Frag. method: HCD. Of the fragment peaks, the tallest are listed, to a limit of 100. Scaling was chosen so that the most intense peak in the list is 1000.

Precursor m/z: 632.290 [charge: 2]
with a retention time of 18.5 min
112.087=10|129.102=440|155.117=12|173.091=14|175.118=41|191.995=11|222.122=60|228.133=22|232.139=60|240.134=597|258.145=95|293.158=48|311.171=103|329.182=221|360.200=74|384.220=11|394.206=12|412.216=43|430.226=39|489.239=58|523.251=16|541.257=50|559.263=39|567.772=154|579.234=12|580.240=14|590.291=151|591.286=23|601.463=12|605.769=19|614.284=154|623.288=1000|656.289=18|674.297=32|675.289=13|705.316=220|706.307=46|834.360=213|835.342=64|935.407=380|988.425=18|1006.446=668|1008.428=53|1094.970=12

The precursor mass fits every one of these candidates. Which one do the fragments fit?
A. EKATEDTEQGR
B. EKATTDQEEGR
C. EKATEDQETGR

EKATEDTEQGR, listed as A. The b and y ion matches total 15 for A, 9 for B and 13 for C.

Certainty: 0.90
Assigned peaks: 112.087: immonium R-NH3 | 173.091: int AT | 175.118: y(1) | 232.139: y(2) | 240.134: b(2)-H2O | 258.145: b(2) | 311.171: b(3)-H2O | 329.182: b(3) | 360.200: y(3) | 412.216: b(4)-H2O | 430.226: b(4) | 489.239: y(4) | 541.257: b(5)-H2O | 559.263: b(5) | 567.772: y(10) 2+ | 590.291: y(5) | 623.288: parent-H2O 2+ | 656.289: b(6)-H2O | 674.297: b(6) | 705.316: y(6) | 834.360: y(7) | 935.407: y(8) | 988.425: y(9)-H2O | 1006.446: y(9)